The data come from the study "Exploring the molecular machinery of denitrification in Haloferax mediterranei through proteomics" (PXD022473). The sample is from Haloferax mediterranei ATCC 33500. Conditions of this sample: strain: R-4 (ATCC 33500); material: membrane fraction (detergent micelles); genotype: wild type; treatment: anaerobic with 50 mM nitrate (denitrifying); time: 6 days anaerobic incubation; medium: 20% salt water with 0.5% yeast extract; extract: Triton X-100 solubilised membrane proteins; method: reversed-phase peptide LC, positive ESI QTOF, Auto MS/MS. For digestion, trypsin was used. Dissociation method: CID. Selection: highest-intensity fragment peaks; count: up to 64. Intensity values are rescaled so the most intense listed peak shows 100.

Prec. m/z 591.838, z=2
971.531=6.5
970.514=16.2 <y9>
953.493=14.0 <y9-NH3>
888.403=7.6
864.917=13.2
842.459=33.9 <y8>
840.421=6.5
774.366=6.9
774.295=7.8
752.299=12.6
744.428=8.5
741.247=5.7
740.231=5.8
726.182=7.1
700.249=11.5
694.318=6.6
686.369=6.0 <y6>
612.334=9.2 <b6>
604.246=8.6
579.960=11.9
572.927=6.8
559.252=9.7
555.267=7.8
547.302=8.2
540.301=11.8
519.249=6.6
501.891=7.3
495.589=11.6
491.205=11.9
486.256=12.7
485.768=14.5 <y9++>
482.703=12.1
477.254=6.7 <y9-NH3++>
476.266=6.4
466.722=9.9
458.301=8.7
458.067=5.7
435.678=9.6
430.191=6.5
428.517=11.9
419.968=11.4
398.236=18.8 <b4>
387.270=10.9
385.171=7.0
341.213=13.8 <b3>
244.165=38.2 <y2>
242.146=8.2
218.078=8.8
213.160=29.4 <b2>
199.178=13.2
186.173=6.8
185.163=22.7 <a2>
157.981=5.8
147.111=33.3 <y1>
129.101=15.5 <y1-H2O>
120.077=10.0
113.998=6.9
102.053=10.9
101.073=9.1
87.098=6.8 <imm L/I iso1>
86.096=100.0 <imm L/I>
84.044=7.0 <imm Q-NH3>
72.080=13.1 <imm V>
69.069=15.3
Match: VLQGVDLDVPK (high, 99%)
Modified residues: none; Bond coverage: 7 of 10; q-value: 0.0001; From protein: ABC transporter ATP-binding protein (livF-9, I3RB81); Location: 21-31; Observed mass: 1181.661 Da